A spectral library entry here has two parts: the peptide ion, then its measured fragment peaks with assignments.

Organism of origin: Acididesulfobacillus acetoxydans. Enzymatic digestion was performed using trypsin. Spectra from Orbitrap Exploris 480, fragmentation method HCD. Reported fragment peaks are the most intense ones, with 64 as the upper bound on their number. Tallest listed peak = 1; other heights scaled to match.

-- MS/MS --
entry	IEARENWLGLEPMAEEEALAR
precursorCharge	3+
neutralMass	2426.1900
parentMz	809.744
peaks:
101.072, 0.180
102.056, 0.199 <imm(E)>
110.072, 0.346
120.081, 0.204
129.103, 0.548
130.067, 0.137
136.077, 0.234
143.119, 0.208
171.114, 0.145
175.121, 0.231 <y1>
201.107, 0.174
215.141, 0.164 <a2>
223.156, 0.270
243.136, 0.180 <b2>
251.153, 0.286
258.110, 0.185
436.725, 0.131
558.774, 0.515 <y10(2+)>
559.286, 0.296
688.367, 0.238 <y6>
695.935, 0.149
745.663, 0.123
749.072, 0.158
752.484, 0.778
769.154, 0.123
769.413, 0.181
773.419, 0.293
773.667, 0.154
801.430, 0.136
801.669, 0.175
801.947, 0.189
804.417, 0.124
804.771, 0.176
805.672, 0.237
805.928, 0.370
806.169, 0.400
817.411, 0.197 <y7>
871.462, 0.129
888.437, 0.454 <y8>
889.453, 0.309
899.445, 0.244 <b7>
915.495, 0.149
921.491, 0.139
926.494, 0.124
954.187, 0.130
973.514, 0.123
988.199, 0.254
990.845, 0.170
991.503, 0.131
996.191, 0.154
1012.540, 0.224 <b8>
1013.525, 0.272
1019.495, 0.292 <y9>
1034.546, 0.261
1069.541, 0.417 <b9>
1094.083, 0.144
1116.538, 1.000 <y10>
1122.604, 0.203
1178.646, 0.145
1182.632, 0.205 <b10>
1245.589, 0.159 <y11>
1246.597, 0.199 <y11 isotope>
1311.671, 0.395 <b11>
1312.678, 0.481 <b11 isotope>
ID confidence: very high

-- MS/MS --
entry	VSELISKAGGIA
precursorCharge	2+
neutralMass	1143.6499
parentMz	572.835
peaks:
101.072, 0.055
102.056, 0.183 <imm(E)>
104.053, 0.047
110.072, 0.123
120.081, 0.043
129.103, 0.224
136.077, 0.061
143.120, 0.047
147.114, 0.049
159.114, 0.225 <a2>
169.099, 0.223 <b2-H2O>
173.130, 0.057
187.109, 0.267 <b2>
187.144, 0.183
189.089, 0.062 <internal-SE-CO>
197.131, 0.046
199.073, 0.073 <internal-SE-H2O>
200.140, 0.066 <internal-KA>
203.140, 0.054 <y2>
215.141, 0.153
216.136, 0.124 <internal-SK>
217.083, 0.140 <internal-SE>
230.115, 0.099
243.135, 0.091 <internal-EL>
244.167, 0.084
261.090, 0.051
271.178, 0.054
298.142, 0.590 <b3-H2O>
299.176, 0.045
316.152, 0.385 <b3>
330.167, 0.255 <internal-SEL>
400.258, 0.049 <internal-ISKA>
401.237, 0.101
411.227, 0.079 <b4-H2O>
427.268, 0.108
429.236, 0.241 <b4>
443.252, 0.080 <internal-SELI>
486.306, 0.083
496.295, 0.064
503.261, 0.053
514.303, 0.363
516.321, 0.163 <y6>
542.320, 0.059 <b5>
563.324, 0.058
602.327, 0.171
603.348, 1.000 <y7>
623.369, 0.048
627.384, 0.191
672.904, 0.074
701.398, 0.164
716.434, 0.846 <y8>
729.437, 0.125
729.928, 0.045
740.469, 0.098
793.967, 0.056
829.519, 0.357 <y9>
840.536, 0.048
841.529, 0.045
869.526, 0.044
930.503, 0.206
942.530, 0.189 <b10>
958.560, 0.183 <y10>
996.616, 0.047
1045.594, 0.224 <y11>
ID confidence: very high